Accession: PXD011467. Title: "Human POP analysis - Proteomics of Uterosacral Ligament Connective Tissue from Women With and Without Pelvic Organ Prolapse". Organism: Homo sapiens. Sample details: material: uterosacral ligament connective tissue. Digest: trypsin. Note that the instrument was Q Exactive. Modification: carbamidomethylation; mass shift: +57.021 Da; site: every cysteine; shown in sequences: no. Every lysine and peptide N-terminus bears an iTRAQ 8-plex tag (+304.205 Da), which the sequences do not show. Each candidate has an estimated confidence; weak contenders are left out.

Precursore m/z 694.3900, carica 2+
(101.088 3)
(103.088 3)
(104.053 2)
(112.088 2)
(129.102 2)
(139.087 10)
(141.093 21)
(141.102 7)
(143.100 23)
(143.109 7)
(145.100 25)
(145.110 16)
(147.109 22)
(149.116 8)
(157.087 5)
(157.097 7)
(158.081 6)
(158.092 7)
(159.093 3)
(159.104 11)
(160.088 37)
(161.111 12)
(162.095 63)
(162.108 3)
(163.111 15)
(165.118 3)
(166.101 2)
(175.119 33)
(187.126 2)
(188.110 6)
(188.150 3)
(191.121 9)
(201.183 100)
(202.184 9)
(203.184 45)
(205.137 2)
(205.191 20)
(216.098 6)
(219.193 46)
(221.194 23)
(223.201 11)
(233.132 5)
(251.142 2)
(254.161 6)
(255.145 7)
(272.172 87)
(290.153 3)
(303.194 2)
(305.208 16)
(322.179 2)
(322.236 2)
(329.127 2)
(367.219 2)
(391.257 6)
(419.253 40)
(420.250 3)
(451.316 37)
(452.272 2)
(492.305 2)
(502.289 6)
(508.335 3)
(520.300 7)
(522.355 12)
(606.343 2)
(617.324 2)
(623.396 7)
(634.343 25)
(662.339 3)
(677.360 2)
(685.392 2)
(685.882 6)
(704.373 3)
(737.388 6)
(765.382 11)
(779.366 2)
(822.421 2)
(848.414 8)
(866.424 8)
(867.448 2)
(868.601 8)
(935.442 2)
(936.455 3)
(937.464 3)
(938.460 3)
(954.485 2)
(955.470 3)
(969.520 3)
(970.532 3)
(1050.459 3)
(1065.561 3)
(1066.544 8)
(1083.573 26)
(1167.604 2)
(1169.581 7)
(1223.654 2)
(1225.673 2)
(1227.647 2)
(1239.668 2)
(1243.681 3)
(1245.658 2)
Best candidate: NTNMTAK (confident, 98%)
PTMs: only the fixed ones | Formula: C44[13C]14H102N16[15N]2O18S | Precursor error: -6.9 ppm | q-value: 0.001 | Taxon: Homo sapiens | Neutral mass: 1386.765 Da
Fragment assignments:
451.316  y1
522.355  y2
623.396  y3
969.520  y6
419.253  b1
520.300  b2
634.343  b3
765.382  b4
866.424  b5
937.464  b6
502.289  b2-H2O
617.324  b3-NH3
848.414  b5-H2O
391.257  a1
492.305  a2
606.343  a3
737.388  a4
685.392  prec-H2O++
685.882  prec-NH3++
104.053  immonium M
305.208  cleaved tag
938.460  b6 M+1